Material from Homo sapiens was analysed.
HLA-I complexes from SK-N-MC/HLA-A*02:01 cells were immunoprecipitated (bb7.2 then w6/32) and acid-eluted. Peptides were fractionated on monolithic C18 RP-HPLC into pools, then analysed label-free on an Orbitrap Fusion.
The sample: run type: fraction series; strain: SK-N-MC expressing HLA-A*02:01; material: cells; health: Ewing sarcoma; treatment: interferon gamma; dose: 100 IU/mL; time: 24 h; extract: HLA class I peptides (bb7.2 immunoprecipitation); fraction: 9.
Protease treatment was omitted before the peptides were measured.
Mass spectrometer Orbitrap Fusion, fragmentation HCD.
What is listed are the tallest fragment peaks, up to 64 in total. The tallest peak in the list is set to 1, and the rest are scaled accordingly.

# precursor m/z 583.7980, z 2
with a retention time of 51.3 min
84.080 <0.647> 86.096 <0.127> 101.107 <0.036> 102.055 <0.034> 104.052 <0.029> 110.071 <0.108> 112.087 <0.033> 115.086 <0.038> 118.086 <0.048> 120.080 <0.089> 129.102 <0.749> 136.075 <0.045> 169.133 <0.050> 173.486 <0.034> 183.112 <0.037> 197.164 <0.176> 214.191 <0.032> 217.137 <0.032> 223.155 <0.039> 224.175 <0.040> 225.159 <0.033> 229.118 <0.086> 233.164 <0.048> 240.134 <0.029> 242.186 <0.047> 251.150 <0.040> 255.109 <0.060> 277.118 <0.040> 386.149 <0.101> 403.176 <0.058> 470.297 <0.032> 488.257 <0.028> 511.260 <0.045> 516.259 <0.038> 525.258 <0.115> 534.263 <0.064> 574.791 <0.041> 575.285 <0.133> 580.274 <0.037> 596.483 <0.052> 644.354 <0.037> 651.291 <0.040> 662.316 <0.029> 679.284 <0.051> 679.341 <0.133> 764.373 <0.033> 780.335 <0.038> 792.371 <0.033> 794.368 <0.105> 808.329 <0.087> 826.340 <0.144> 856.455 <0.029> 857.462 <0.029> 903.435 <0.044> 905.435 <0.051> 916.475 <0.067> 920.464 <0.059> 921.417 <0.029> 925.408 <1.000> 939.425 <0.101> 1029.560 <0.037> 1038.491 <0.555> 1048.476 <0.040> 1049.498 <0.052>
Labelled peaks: y1 118.09; y5 679.34; y6 794.37; y7 925.41; y8 1038.49; b2 242.19; b4 488.26; b5 644.35; b7 920.46; b8 1049.50; b8 2+ 525.26; y2-H2O 229.12; y5-NH3 662.32; b2-H2O 224.18; b2-NH3 225.16; b7-NH3 903.44; a1 101.11; a2 214.19; parent-H2O 2+ 574.79; parent-NH3 2+ 575.29; int(FE) 277.12; int(MDR) 403.18; int(IMDR) 516.26; immonium K-NH3 84.08; immonium L/I 86.10; immonium E 102.06; immonium M 104.05; immonium R-NH3 112.09; immonium F 120.08
Peptide call: KIMDRFEEV 99%
Molecular formula: C51H83N13O16S | Precursor mass error: +1.1 ppm | Share of listed intensity explained: 59% | Cleavages seen: 7 of 8 | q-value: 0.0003 | Protein: Transforming acidic coiled-coil-containing protein 3 (TACC3, Q9Y6A5) | Protein positions: 674-682